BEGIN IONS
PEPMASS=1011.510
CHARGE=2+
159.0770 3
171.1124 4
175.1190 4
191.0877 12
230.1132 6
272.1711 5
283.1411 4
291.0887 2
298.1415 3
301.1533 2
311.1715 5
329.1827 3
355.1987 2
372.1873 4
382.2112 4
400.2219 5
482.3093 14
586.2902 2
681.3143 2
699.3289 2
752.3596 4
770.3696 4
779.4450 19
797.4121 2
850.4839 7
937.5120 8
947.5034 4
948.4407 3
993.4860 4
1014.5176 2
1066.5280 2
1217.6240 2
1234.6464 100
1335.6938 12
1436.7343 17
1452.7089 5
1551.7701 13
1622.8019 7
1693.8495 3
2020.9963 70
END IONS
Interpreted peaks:
m/z 175.12: y1 +R
m/z 272.17: y2 +P
m/z 482.31: y4 +PL
m/z 779.45: y7 +PAE
m/z 850.48: y8 +A
m/z 937.51: y9 +S
m/z 1234.65: y12 +PAE
m/z 1335.69: y13 +T
m/z 1436.73: y14 +T
m/z 1551.77: y15 +D
m/z 1622.80: y16 +A
m/z 1693.85: y17 +A
m/z 171.11: b2 +VA
m/z 329.18: b4 +AS
m/z 400.22: b5 +A
m/z 586.29: b7 +AD
m/z 1217.62: y12-17
m/z 311.17: b4-18
m/z 382.21: b5-18
m/z 770.37: b9-18
m/z 159.08: int AS
m/z 230.11: int AAS
m/z 298.14: int PAE
m/z 301.15: int AASA
Hits:
  VAASAADTTPAESAPAEPLPR 0.99
Mods: none
Formula: C86H140N24O32
Share of listed intensity explained: 67%
Bond coverage: 13 of 20
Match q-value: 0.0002
Observed mass: 2021.005 Da
Stretches of unproven order: V1-A2, A3-S4, P10-E12, P15-E17, P18-L19

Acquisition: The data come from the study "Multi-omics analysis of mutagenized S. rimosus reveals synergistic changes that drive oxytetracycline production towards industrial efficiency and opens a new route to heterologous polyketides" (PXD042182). Sample from Streptomyces rimosus subsp. rimosus. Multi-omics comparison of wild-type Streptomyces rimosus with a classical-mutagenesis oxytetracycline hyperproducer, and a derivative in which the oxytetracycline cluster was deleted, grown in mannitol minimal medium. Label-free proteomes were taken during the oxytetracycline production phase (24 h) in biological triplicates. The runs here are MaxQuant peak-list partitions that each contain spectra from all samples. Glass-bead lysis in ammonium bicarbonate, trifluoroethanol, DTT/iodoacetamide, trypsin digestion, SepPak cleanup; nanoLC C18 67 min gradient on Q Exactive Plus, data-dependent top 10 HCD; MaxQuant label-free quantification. Recorded for this sample: material: cells. Digest: trypsin. Note that fragments of known charge are reported as if singly charged.